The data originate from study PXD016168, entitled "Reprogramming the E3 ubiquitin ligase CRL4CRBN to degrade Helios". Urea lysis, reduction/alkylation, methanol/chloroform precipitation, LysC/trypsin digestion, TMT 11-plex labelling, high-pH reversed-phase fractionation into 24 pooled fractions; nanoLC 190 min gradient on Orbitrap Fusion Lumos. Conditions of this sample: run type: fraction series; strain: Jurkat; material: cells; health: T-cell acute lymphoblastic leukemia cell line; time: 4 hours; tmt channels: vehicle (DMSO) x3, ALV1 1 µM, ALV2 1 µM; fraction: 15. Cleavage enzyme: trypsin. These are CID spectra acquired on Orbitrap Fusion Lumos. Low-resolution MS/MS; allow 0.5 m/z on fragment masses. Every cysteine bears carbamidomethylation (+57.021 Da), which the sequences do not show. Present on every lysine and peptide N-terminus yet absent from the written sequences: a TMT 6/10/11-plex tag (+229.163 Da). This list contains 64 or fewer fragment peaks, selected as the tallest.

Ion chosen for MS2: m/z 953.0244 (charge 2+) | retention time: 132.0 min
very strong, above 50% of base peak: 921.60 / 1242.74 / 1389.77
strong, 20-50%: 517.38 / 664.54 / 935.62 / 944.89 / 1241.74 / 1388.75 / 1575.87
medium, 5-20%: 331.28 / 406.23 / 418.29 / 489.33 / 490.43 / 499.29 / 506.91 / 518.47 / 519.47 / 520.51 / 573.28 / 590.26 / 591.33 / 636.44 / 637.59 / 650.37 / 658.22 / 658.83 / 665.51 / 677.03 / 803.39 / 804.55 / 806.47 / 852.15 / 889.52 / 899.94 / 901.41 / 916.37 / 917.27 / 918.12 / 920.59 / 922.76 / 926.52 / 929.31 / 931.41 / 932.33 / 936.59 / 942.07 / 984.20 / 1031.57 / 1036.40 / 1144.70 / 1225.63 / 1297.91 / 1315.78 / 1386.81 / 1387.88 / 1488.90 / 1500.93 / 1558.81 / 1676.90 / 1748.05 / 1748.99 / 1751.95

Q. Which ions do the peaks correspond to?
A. 331.28 [b(1)], 406.23 [y(4)], 418.29 [b(2)], 489.33 [a(3)], 499.29 [b(3)-H2O], 506.91 [y(10)-H2O²⁺], 517.38 [b(3)], 518.47 [b(3) 13C], 590.26 [y(6)], 591.33 [y(6) 13C], 636.44 [a(4)], 664.54 [b(4)], 665.51 [b(4) 13C], 803.39 [y(8)], 944.89 [precursor-NH3²⁺], 1144.70 [y(11)], 1241.74 [y(12)], 1315.78 [b(10)], 1386.81 [b(11)], 1388.75 [y(13)]

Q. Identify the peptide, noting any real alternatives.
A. TSVFPNNLNVAIGSSR (0.99)

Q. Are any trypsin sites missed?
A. None.

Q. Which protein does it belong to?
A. Coiled-coil domain-containing protein 15 (CCDC15, Q0P6D6), residues 130 to 145.